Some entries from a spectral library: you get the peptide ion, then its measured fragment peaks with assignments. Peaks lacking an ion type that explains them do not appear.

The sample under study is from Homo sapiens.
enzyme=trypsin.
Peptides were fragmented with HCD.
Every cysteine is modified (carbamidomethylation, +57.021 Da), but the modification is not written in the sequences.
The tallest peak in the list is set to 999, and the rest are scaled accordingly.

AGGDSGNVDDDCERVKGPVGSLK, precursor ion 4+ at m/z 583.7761
101.071 ... 184 a2+
102.055 ... 88 immonium E
129.066 ... 356 b2+
129.102 ... 385 y1-H2O+
130.086 ... 171 y1-NH3+
147.113 ... 291 y1+
186.087 ... 118 b3+
230.077 ... 120 GGD internal
301.112 ... 79 b4+
520.599 ... 88 y14+++
558.941 ... 156 y15+++
648.983 ... 106 y18+++
657.398 ... 125 y7+
665.367 ... 127 y12++
677.990 ... 105 y19+++
722.882 ... 216 y13++
780.395 ... 324 y14++
828.901 ... 84 y15-H2O++
829.392 ... 91 y15-NH3++
837.908 ... 999 y15++
887.443 ... 250 y16++
972.979 ... 169 y18++
Assignment confidence: 0.99